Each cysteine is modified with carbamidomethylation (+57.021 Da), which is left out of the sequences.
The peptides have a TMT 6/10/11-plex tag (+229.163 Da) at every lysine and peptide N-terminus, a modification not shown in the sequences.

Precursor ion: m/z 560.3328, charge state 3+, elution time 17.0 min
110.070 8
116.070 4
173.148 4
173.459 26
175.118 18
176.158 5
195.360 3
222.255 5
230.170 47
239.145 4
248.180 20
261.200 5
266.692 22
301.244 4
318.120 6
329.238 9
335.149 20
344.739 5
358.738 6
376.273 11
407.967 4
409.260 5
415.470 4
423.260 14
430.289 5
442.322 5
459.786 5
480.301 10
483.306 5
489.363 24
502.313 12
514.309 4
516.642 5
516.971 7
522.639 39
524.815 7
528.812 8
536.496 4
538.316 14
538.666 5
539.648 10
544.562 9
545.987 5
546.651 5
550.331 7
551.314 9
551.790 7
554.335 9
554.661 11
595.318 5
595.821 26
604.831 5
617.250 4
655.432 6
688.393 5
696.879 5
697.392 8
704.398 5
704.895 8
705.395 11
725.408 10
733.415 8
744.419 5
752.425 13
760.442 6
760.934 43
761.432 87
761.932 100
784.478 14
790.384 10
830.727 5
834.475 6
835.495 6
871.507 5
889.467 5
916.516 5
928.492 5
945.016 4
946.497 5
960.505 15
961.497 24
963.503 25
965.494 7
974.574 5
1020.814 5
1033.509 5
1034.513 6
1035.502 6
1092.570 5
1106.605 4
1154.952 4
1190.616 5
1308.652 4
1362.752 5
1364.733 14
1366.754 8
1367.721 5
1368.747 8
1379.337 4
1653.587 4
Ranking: {"KEETEDKI": "very likely, 90%"}
Monoisotopic mass: 1677.9758 Da | Precursor mass error: +0.5 ppm | Cleavages seen: 6 of 7 | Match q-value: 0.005
Assigned peaks: 230.17 [intact tag]; 595.82 [b6(2+)]; 963.50 [y6]; 489.36 [y2]; 538.32 [b5(2+)]; 423.26 [b3(2+)]; 554.66 [precursor-NH3(3+)]; 554.34 [precursor-H2O(3+)]; 733.42 [y4]; 834.48 [y5]; 358.74 [b2(2+)]; 946.50 [y6-NH3]; 1092.57 [y7]; 1190.62 [b6]

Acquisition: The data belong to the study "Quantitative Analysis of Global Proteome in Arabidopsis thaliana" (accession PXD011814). The material is from Arabidopsis thaliana. Sample conditions: material: seedling. The digestion used trypsin. Instrument: Q Exactive (fragmentation by HCD).